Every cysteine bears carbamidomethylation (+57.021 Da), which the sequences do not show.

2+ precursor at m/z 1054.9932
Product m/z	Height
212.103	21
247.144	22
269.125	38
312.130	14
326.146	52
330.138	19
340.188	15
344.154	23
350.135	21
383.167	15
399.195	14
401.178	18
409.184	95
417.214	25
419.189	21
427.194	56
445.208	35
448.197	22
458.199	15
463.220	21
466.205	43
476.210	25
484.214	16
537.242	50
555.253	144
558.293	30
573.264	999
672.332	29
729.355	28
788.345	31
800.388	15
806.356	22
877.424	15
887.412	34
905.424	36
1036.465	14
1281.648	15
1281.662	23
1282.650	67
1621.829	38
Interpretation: EYGLIDDVMTTAAGVPGGGGTGA
Match probability: 99%
Chemical formula: C89H141N23O34S; Theoretical neutral mass: 2107.9732 Da; Matched intensity: 77%; Cleavages seen: 11 of 22; From protein: ATP-dependent Clp protease proteolytic subunit (clpP1, A0ABY3Z778); Organism: Streptomyces rimosus; Precursor neutral mass: 2107.972 Da
Assignments:
mz,ion
419.189,y6+
476.210,y7+
573.264,y8+
672.332,y9+
729.355,y10+
800.388,y11+
350.135,b3+
463.220,b4+
806.356,b7+
905.424,b8+
1036.465,b9+
344.154,y5-H2O+
401.178,y6-H2O+
458.199,y7-H2O+
555.253,y8-H2O+
445.208,b4-H2O+
558.293,b5-H2O+
788.345,b7-H2O+
887.412,b8-H2O+
212.103,internal PGG
269.125,internal PGGG
326.146,internal PGGGG
427.194,internal PGGGGT

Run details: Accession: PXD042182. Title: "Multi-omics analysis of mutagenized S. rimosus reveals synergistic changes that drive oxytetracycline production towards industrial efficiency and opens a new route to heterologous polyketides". The sample was obtained from Streptomyces rimosus subsp. rimosus. Recorded for this sample: material: cells. Digested with trypsin. MS instrument: Q Exactive HF. The software merged each recognised isotope cluster into one peak at charge 1.